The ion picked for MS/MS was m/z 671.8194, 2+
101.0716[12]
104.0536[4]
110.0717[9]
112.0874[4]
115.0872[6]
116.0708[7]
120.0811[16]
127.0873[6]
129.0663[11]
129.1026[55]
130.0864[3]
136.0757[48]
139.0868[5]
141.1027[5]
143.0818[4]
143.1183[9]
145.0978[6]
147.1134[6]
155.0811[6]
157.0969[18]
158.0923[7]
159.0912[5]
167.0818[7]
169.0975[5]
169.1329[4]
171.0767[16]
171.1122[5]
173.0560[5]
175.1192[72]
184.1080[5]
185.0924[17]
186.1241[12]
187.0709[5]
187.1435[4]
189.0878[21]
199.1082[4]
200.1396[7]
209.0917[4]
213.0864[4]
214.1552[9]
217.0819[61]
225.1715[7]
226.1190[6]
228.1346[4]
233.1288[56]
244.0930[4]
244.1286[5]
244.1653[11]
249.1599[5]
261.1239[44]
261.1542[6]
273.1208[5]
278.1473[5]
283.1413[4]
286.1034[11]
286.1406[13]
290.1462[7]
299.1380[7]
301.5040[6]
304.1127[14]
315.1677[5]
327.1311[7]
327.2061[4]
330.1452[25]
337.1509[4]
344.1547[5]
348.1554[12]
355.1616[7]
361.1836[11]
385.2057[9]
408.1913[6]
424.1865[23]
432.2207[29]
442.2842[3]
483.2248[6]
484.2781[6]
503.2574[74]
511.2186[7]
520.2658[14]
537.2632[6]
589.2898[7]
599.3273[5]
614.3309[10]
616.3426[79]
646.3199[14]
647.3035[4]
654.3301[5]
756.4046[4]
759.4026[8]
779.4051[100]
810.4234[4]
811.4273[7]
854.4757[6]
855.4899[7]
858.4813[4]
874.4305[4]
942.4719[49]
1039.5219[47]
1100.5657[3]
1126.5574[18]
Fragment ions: imm. R-NH3 at 112.0874 | internal-AA-CO at 115.0872 | imm. Y at 136.0757 | internal-AA at 143.0818 | internal-SP-CO at 157.0969 | y1-NH3 at 158.0923 | internal-SP-H2O at 167.0818 | y1 at 175.1192 | internal-SP at 185.0924 | internal-AD at 187.0709 | a2 at 189.0878 | b2 at 217.0819 | internal-PY-CO at 233.1288 | internal-PY at 261.1239 | y2-NH3 at 273.1208 | b3-H2O at 286.1034 | y2 at 290.1462 | b3 at 304.1127 | internal-SPY-H2O at 330.1452 | y3-NH3 at 344.1547 | internal-SPY at 348.1554 | y3 at 361.1836 | internal-PYY at 424.1865 | y4 at 432.2207 | y5 at 503.2574 | internal-SPYY at 511.2186 | y9 2+ at 520.2658 | y6 at 616.3426 | y7 at 779.4051 | y8 at 942.4719 | y9 at 1039.5219 | y10 at 1126.5574
Interpretation: TDSPYYLAAADR
Est. probability: 99%
Theoretical neutral mass: 1341.6201 Da | Error: +3.1 ppm | Explained intensity: 65% | Bond coverage: 10 of 11 | Measured neutral mass: 1341.624 Da | Residues whose order the peaks leave open: T1-D2

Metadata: Taxon: Streptomyces peucetius subsp. caesius. The digestion used trypsin. Data were collected with HCD fragmentation on Q Exactive HF.